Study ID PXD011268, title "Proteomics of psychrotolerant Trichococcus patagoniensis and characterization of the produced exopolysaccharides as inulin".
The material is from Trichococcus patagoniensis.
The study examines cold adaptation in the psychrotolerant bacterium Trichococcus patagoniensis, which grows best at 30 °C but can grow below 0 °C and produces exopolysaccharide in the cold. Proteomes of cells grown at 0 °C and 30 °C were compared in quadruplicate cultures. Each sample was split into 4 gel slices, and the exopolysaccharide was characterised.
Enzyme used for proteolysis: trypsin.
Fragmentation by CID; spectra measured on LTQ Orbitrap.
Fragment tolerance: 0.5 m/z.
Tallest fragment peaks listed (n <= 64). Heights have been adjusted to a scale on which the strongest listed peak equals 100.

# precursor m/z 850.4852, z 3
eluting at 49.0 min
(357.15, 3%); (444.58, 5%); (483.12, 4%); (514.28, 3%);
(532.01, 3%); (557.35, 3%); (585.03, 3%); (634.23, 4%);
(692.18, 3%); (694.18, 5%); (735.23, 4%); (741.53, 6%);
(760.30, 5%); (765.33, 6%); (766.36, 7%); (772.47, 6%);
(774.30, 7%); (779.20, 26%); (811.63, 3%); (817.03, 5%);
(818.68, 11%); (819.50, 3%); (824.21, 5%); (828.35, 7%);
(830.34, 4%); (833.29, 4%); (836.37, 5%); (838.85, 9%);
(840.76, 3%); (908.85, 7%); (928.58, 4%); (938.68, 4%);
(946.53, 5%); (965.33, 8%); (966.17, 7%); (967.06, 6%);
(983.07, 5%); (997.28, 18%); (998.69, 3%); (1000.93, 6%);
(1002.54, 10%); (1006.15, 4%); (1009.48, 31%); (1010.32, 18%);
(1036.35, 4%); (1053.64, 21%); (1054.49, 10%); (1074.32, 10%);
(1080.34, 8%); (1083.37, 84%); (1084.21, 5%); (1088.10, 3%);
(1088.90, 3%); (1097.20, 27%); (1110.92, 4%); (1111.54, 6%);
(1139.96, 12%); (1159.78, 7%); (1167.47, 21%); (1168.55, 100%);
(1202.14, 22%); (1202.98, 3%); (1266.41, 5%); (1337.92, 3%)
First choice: TLGLFSNIRPIAVSDSIAHLSPLK (confidence 99%)
Modified residues: none | Monoisotopic mass: 2548.4377 Da | Share of listed intensity explained: 68% | Backbone bonds with an ion: 16 of 23 | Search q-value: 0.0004 | Taxon: Trichococcus patagoniensis | Neutral mass: 2548.434 Da
Peaks accounted for:
357.15  y3
557.35  y5
694.18  y6
765.33  y7
965.33  y9
1080.34  y10
1167.47  y11
774.30  y15^2
908.85  y17^2
1009.48  y19^2
1083.37  y20^2
1139.96  y21^2
1168.55  y22^2
779.20  y22^3
532.01  b5
1002.54  b9
735.23  b14^2
836.37  b16^2
928.58  b18^2
997.28  b19^2
1053.64  b20^2
1097.20  b21^2
1202.14  b23^2
1074.32  y20-H2O^2 or y20-NH3^2